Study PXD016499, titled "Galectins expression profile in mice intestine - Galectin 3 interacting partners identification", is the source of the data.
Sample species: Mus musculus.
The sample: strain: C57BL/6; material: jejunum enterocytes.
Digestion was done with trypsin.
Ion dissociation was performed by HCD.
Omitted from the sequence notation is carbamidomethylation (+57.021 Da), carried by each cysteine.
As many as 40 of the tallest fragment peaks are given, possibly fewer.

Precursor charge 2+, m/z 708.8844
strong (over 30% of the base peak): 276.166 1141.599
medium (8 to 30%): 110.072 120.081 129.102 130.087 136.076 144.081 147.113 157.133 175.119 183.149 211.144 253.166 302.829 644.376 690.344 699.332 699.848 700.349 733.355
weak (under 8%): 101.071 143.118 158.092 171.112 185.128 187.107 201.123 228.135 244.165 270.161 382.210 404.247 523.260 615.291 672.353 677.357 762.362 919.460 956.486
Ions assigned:
y1 +R	175.119
y2 +T	276.166
y9	919.460
b11	1141.599
y1-NH3	158.092
b2-NH3	253.166
b3-NH3	382.210
imm. F	120.081
Top hit: IREVLGFGGPDTR 0.90
Modifications: none; Calculated mass: 1415.7521 Da; Explained intensity: 39%; Bond coverage: 3 of 12; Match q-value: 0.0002; Protein: 1-phosphatidylinositol 4,5-bisphosphate phosphodiesterase beta-3 (Plcb3, P51432); Protein positions: 86-98; Protein's organism: Mus musculus; Residues the ladder does not order: I1-V4, L5-D11